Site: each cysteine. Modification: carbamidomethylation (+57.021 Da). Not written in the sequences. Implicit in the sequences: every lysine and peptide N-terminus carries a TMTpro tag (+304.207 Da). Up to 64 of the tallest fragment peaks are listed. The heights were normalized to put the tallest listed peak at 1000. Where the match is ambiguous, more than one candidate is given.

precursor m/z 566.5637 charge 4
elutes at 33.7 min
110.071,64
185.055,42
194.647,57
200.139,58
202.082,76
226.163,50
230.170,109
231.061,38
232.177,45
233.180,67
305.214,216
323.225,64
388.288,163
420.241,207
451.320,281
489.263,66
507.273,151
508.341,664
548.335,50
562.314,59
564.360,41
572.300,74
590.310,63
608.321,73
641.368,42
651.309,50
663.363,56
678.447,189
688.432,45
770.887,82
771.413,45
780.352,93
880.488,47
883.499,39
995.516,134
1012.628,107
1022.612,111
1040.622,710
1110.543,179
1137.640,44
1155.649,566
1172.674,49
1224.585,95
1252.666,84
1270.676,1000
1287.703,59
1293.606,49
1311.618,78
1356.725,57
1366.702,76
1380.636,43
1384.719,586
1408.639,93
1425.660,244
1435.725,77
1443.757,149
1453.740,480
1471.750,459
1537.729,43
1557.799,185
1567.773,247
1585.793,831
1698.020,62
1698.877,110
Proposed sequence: DSTKDDNSNLGGK [near certain]
Modified residues: only the fixed ones | Elemental formula: C76[13C]21H162N20[15N]6O34 | Precursor error: -0.7 ppm | Backbone bonds with an ion: 12 of 12 | From protein: Secretogranin-3 (Scg3, P47868) | Residues: 388-400 | Species: Rattus norvegicus | Observed mass: 2262.226 Da | Stretches of unproven order: none
Annotation: 202.082 [int(NS)]; 226.163 [y1 2+]; 231.061 [int(DD)]; 305.214 [cleaved tag]; 420.241 [b1]; 451.320 [y1]; 489.263 [b2-H2O]; 507.273 [b2]; 508.341 [y2]; 548.335 [y3-NH3]; 590.310 [b3-H2O]; 608.321 [b3]; 663.363 [int(KDD)]; 678.447 [y4]; 1012.628 [a4]; 1022.612 [b4-H2O]; 1040.622 [b4]; 1137.640 [b5-H2O]; 1155.649 [b5]; 1252.666 [b6-H2O]; 1270.676 [b6]; 1356.725 [a7]; 1366.702 [b7-H2O]; 1384.719 [b7]; 1443.757 [a8]; 1453.740 [b8-H2O]; 1471.750 [b8]; 1557.799 [a9]; 1567.773 [b9-H2O]; 1585.793 [b9]; 1698.877 [b10]

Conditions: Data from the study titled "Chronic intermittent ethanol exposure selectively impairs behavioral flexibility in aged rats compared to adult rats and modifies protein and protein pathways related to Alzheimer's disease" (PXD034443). This sample is of Rattus norvegicus origin. Sample conditions: material: hippocampus; time: aged (70 weeks old at start); tmt mix: ethanol gavage and water gavage rats; fraction: 23. The digesting enzyme was trypsin. Data were collected on Q Exactive HF.